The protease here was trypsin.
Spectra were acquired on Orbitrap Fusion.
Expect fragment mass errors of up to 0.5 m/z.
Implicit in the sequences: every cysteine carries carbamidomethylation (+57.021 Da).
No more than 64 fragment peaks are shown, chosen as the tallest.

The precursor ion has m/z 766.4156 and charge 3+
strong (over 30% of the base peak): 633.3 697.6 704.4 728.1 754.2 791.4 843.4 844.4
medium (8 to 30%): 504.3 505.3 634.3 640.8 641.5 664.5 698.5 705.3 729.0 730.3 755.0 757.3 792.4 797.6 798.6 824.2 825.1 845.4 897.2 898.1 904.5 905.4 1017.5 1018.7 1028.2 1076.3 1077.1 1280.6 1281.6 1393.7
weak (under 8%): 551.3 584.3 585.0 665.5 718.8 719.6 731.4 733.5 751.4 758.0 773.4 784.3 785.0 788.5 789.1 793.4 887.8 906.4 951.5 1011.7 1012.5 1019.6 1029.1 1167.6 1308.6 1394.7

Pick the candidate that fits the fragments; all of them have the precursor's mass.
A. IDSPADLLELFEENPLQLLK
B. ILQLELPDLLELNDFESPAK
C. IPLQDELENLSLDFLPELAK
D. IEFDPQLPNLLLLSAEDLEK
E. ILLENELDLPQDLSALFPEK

(D)
How many b and y ions does each candidate match? 2 for A, 1 for B, 0 for C, 16 for D and 8 for E.

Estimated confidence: 0.99
Peak labels: y4 504.3 | y5 633.3 | y5 isotope 634.3 | b11++ 640.8 | b12++ 697.6 | y6 704.4 | y6 isotope 705.3 | y13++ 728.1 | b6 730.3 | b6 isotope 731.4 | b13++ 754.2 | y7-H2O 773.4 | b14-H2O++ 788.5 | y7 791.4 | y7 isotope 792.4 | b14++ 797.6 | b15-H2O++ 824.2 | b7 843.4 | b7 isotope 844.4 | y16++ 897.2 | y8 904.5 | y8 isotope 905.4 | b18++ 1011.7 | y9 1017.5 | y18++ 1028.2 | b19++ 1076.3 | b10 1167.6 | b11 1280.6 | b11 isotope 1281.6 | b12 1393.7 | b12 isotope 1394.7